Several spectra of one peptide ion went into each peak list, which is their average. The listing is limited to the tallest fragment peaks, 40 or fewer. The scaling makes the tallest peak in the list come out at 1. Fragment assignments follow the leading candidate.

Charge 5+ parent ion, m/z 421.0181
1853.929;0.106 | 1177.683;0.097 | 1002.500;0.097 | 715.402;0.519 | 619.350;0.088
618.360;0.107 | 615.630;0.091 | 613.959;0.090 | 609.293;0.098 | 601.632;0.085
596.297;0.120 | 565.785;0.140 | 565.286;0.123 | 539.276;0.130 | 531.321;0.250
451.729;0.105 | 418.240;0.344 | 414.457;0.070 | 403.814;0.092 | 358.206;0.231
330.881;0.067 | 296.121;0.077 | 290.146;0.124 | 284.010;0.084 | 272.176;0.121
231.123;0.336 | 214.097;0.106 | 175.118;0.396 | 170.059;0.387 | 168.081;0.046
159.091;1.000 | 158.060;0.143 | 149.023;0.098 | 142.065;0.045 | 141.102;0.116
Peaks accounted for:
imm(W): 159.091
y1: 175.118
a2: 272.176
y2: 290.146
y6++: 358.206
y3: 418.240
y4: 531.321
y13+++: 539.276
y9++: 565.286
y9++ isotope: 565.785
y5: 618.360
y6: 715.402
Proposed sequence: IWWDDKKHYNPSLKDR
Confidence: confident
Modifications: none
Formula: C97H141N27O26
Intensity explained: 57%
Residues the ladder does not order: I1-W3, D4-K7, H8-N10

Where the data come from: The peptide ions were fragmented by HCD.